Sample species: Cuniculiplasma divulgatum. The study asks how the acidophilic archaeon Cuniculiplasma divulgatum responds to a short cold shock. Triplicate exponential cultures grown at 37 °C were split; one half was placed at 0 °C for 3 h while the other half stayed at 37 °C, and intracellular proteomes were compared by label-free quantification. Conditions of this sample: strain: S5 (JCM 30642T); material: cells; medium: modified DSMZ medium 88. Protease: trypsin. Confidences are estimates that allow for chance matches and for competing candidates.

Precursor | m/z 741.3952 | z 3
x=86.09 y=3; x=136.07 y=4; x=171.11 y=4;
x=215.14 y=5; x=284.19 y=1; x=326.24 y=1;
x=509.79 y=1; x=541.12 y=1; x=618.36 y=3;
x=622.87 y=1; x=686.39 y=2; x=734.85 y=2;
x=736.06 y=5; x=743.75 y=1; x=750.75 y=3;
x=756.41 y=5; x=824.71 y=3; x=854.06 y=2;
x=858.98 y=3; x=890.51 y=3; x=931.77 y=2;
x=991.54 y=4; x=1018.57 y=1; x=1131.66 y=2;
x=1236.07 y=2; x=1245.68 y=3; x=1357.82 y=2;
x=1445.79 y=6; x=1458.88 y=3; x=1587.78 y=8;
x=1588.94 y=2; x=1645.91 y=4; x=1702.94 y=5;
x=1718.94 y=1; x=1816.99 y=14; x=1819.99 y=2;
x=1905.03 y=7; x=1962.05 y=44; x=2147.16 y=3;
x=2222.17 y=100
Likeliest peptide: ELYNDETLLIQSGKPVGAFK (prob. 0.90)
Modified residues: none
Molecular formula: C101H160N24O32
Monoisotopic mass: 2221.1630 Da
Intensity explained: 72%
Cleavages seen: 9 of 19
Protein match: Probable urocanate hydratase (hutU, A0A1N5WS62)
Position in protein: 69-88
Observed mass: 2221.164 Da
Fragment assignments:
a2	215.14
y10^2	509.79
y6	618.36
y12^2	622.87
y9	890.51
y10	1018.57
y11	1131.66
y13	1357.82
y14	1458.88
b14-NH3	1587.78
y16	1702.94
y17	1816.99
y18-H2O	1962.05
precursor	2222.17